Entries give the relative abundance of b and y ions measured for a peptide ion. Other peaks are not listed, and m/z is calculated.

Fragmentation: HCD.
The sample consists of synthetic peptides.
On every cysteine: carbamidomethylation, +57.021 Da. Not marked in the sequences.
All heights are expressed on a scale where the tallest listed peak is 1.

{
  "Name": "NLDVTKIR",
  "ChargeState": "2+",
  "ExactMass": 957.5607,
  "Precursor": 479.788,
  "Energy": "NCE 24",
  "peaks": [[175.12, 0.093, "y1+"], [228.13, 0.567, "b2+"], [288.20, 0.082, "y2+"], [308.71, 0.031, "y5++"], [343.16, 0.206, "b3+"], [366.22, 0.289, "y6++"], [416.30, 0.072, "y3+"], [422.77, 0.381, "y7++"], [442.23, 0.052, "b4+"], [517.35, 0.361, "y4+"], [543.28, 0.021, "b5+"], [616.41, 0.278, "y5+"], [731.44, 1.000, "y6+"], [784.46, 0.021, "b7+"], [844.53, 0.021, "y7+"]]
}

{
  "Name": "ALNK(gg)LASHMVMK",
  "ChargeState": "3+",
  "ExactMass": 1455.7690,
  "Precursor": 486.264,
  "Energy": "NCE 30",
  "peaks": [[147.11, 0.280, "y1+"], [185.13, 0.340, "b2+"], [278.15, 0.260, "y2+"], [299.17, 0.050, "b3+"], [323.16, 0.080, "y5++"], [366.68, 0.110, "y6++"], [377.22, 0.110, "y3+"], [402.20, 0.110, "y7++"], [458.74, 0.180, "y8++"], [475.26, 0.040, "b8++"], [508.26, 0.150, "y4+"], [540.78, 0.030, "b9++"], [541.31, 0.100, "b4+"], [579.81, 0.430, "y9++"], [590.32, 0.020, "b10++"], [636.83, 1.000, "y10++"], [645.32, 0.110, "y5+"], [654.39, 0.030, "b5+"], [655.84, 0.020, "b11++"], [693.37, 0.190, "y11++"], [732.35, 0.240, "y6+"], [803.39, 0.410, "y7+"], [916.47, 0.370, "y8+"], [1158.61, 0.010, "y9+"]]
}

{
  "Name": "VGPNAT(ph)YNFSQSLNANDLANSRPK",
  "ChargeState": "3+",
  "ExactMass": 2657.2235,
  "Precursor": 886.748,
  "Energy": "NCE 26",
  "peaks": [[147.11, 0.085, "y1+"], [157.10, 0.064, "b2+"], [244.17, 0.192, "y2+"], [254.15, 0.106, "b3+"], [368.19, 0.192, "b4+"], [393.24, 0.170, "y7++"], [439.23, 0.362, "b5+"], [487.30, 0.128, "y4+"], [507.77, 0.149, "y9++"], [543.29, 0.213, "y10++"], [600.31, 0.234, "y11++"], [601.34, 0.234, "y5+"], [656.85, 0.128, "y12++"], [672.38, 0.383, "y6+"], [700.37, 0.255, "y13++"], [764.40, 0.128, "y14++"], [785.46, 0.298, "y7+"], [807.91, 0.404, "y15++"], [900.49, 0.192, "y8+"], [938.47, 1.000, "y17++"], [1014.53, 0.404, "y9+"], [1020.00, 0.936, "y18++"], [1044.42, 0.106, "b9+"], [1085.57, 0.298, "y10+"], [1110.51, 0.255, "y19++"], [1146.03, 0.128, "y20++"], [1199.61, 0.489, "y11+"], [1203.05, 0.192, "y21++"], [1399.73, 0.128, "y13+"]]
}

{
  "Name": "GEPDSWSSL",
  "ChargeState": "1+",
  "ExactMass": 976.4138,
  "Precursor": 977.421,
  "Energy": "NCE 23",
  "peaks": [[306.17, 0.010, "y3+"], [486.18, 0.110, "b5+"], [492.25, 0.090, "y4+"], [579.28, 0.040, "y5+"], [672.26, 0.390, "b6+"], [759.29, 0.290, "b7+"], [791.36, 1.000, "y7+"], [846.33, 0.200, "b8+"]]
}

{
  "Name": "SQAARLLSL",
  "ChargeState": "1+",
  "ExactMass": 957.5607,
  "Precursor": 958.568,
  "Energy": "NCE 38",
  "peaks": [[132.10, 0.010, "y1+"], [216.10, 0.880, "b2+"], [219.13, 0.070, "y2+"], [287.14, 1.000, "b3+"], [332.22, 0.020, "y3+"], [358.17, 0.270, "b4+"], [514.27, 0.660, "b5+"], [601.40, 0.060, "y5+"], [627.36, 0.120, "b6+"], [672.44, 0.050, "y6+"], [740.44, 0.140, "b7+"], [743.48, 0.040, "y7+"], [827.47, 0.170, "b8+"], [871.54, 0.030, "y8+"]]
}

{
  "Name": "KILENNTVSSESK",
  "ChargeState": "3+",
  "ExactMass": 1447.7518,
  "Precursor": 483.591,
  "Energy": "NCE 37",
  "peaks": [[147.11, 0.120, "y1+"], [234.14, 0.510, "y2+"], [242.19, 0.060, "b2+"], [269.13, 0.010, "y5++"], [355.27, 0.110, "b3+"], [363.19, 0.070, "y3+"], [407.23, 0.030, "b7++"], [450.22, 0.200, "y4+"], [484.31, 0.100, "b4+"], [537.25, 1.000, "y5+"], [598.36, 0.080, "b5+"], [608.31, 0.010, "b11++"], [636.32, 0.350, "y6+"], [712.40, 0.110, "b6+"], [737.37, 0.040, "y7+"], [813.45, 0.060, "b7+"]]
}

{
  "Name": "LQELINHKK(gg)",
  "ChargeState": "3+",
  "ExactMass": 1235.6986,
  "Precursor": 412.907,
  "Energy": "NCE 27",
  "peaks": [[242.15, 0.550, "b2+"], [261.16, 0.180, "y1+"], [263.66, 0.030, "y3++"], [320.68, 0.110, "y4++"], [371.19, 0.210, "b3+"], [377.22, 0.240, "y5++"], [389.25, 0.250, "y2+"], [433.76, 0.290, "y6++"], [484.28, 0.070, "b4+"], [498.29, 1.000, "y7++"], [526.31, 0.360, "y3+"], [562.31, 0.500, "y8++"], [640.35, 0.530, "y4+"], [753.44, 0.280, "y5+"], [866.52, 0.100, "y6+"], [995.56, 0.010, "y7+"]]
}

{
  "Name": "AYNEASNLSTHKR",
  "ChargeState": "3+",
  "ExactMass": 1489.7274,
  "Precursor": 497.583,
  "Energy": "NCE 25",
  "peaks": [[175.12, 0.010, "y1+"], [235.11, 0.110, "b2+"], [349.15, 0.020, "b3+"], [428.24, 0.010, "y7++"], [471.76, 0.080, "y8++"], [478.19, 0.010, "b4+"], [507.28, 0.190, "y9++"], [571.80, 0.180, "y10++"], [628.35, 0.030, "y5+"], [628.82, 1.000, "y11++"], [710.35, 0.080, "y12++"], [942.51, 0.020, "y8+"], [1013.55, 0.010, "y9+"]]
}

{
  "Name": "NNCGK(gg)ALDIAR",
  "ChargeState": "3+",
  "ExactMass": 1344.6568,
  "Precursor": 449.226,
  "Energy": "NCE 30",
  "peaks": [[175.12, 0.150, "y1+"], [180.12, 0.010, "y3++"], [229.09, 0.120, "b2+"], [246.16, 0.190, "y2+"], [294.18, 0.020, "y5++"], [359.24, 0.430, "y3+"], [380.16, 0.010, "b6++"], [389.12, 0.060, "b3+"], [446.15, 0.030, "b4+"], [450.77, 0.050, "y7++"], [474.27, 1.000, "y4+"], [479.28, 0.030, "y8++"], [559.29, 0.060, "y9++"], [587.35, 0.420, "y5+"], [616.31, 0.050, "y10++"], [658.39, 0.490, "y6+"], [688.28, 0.020, "b5+"], [759.32, 0.040, "b6+"], [900.53, 0.030, "y7+"], [957.55, 0.030, "y8+"]]
}

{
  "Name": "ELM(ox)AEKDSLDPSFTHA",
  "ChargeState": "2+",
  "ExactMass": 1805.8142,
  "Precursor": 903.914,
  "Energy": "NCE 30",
  "peaks": [[227.11, 0.570, "y2+"], [328.16, 0.190, "y3+"], [390.17, 0.140, "b3+"], [659.31, 1.000, "y6+"], [774.34, 0.110, "y7+"], [782.85, 0.080, "y14++"], [833.37, 0.080, "b7+"], [839.39, 0.060, "y15++"], [859.39, 0.080, "b15++"], [974.46, 0.090, "y9+"], [1033.49, 0.070, "b9+"], [1089.48, 0.150, "y10+"], [1148.51, 0.300, "b10+"], [1217.58, 0.130, "y11+"], [1346.62, 0.110, "y12+"], [1417.66, 0.070, "y13+"]]
}

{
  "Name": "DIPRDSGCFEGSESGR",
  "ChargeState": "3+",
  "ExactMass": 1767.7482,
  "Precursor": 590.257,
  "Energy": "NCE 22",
  "peaks": [[175.12, 0.050, "y1+"], [229.12, 0.240, "b2+"], [319.17, 0.070, "y3+"], [361.16, 0.040, "y7++"], [434.69, 0.060, "y8++"], [448.22, 0.090, "y4+"], [451.20, 0.050, "b8++"], [514.71, 0.030, "y9++"], [524.73, 0.070, "b9++"], [535.25, 0.090, "y5+"], [589.25, 0.160, "b10++"], [592.27, 0.680, "y6+"], [617.76, 0.050, "b11++"], [721.31, 0.220, "y7+"], [722.30, 0.070, "y13++"], [741.35, 0.030, "b7+"], [770.83, 1.000, "y14++"], [868.38, 0.080, "y8+"], [901.38, 0.130, "b8+"], [1048.45, 0.050, "b9+"]]
}

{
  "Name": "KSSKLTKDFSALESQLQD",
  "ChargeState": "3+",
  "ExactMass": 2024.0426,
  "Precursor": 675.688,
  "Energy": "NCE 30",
  "peaks": [[134.04, 0.260, "y1+"], [216.13, 0.100, "b2+"], [262.10, 0.570, "y2+"], [303.17, 0.020, "b3+"], [375.19, 0.100, "y3+"], [431.26, 0.050, "b4+"], [444.76, 0.010, "b8++"], [518.30, 0.040, "b9++"], [544.35, 0.050, "b5+"], [561.81, 0.030, "b10++"], [597.33, 0.150, "b11++"], [645.39, 0.050, "b6+"], [653.87, 0.320, "b12++"], [718.39, 0.460, "b13++"], [761.91, 0.300, "b14++"], [825.94, 1.000, "b15++"], [882.48, 0.420, "b16++"], [888.51, 0.030, "b8+"], [946.51, 0.020, "b17++"], [1035.58, 0.020, "b9+"], [1122.62, 0.030, "b10+"], [1193.65, 0.040, "b11+"], [1306.74, 0.040, "b12+"], [1435.78, 0.020, "b13+"]]
}

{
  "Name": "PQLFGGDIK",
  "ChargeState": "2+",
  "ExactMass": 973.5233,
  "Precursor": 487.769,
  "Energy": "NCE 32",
  "peaks": [[147.11, 0.370, "y1+"], [226.12, 1.000, "b2+"], [260.20, 0.720, "y2+"], [318.67, 0.030, "y6++"], [339.20, 0.290, "b3+"], [375.22, 0.030, "y3+"], [432.25, 0.050, "y4+"], [486.27, 0.040, "b4+"], [489.27, 0.300, "y5+"], [636.34, 0.530, "y6+"], [715.34, 0.240, "b7+"], [749.42, 0.850, "y7+"], [877.48, 0.240, "y8+"]]
}

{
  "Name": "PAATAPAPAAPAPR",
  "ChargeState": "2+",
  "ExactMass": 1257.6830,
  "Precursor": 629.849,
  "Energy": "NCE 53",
  "peaks": [[169.10, 1.000, "b2+"], [175.12, 0.050, "y1+"], [240.13, 0.520, "b3+"], [272.17, 0.070, "y2+"], [340.20, 0.010, "y7++"], [341.18, 0.020, "b4+"], [343.21, 0.010, "y3+"], [424.24, 0.010, "y9++"], [440.26, 0.090, "y4+"], [511.30, 0.040, "y5+"], [582.34, 0.020, "y6+"], [679.39, 0.040, "y7+"], [750.43, 0.010, "y8+"], [847.48, 0.040, "y9+"]]
}